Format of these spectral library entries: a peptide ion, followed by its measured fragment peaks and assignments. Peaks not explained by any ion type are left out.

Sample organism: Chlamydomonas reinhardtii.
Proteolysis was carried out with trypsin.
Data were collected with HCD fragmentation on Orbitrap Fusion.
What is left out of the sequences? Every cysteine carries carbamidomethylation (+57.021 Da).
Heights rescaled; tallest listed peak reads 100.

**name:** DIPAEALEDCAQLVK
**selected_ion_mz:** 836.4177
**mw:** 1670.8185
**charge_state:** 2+
| mz | Relative intensity | Annotation |
| ----- | ----- | ----- |
| 1346.652 | 11 | y12 |
| 1275.626 | 24 | y11 |
| 1146.579 | 15 | y10 |
| 1075.545 | 16 | y9 |
| 962.461 | 21 | y8 |
| 833.421 | 13 | y7 |
| 722.361 | 100 | y13^2 |
| 359.265 | 13 | y3 |
| 246.180 | 10 | y2 |
| 201.123 | 23 | a2 |
| 147.113 | 17 | y1 |
| 130.086 | 11 | y1-17 |
Match probability: 0.99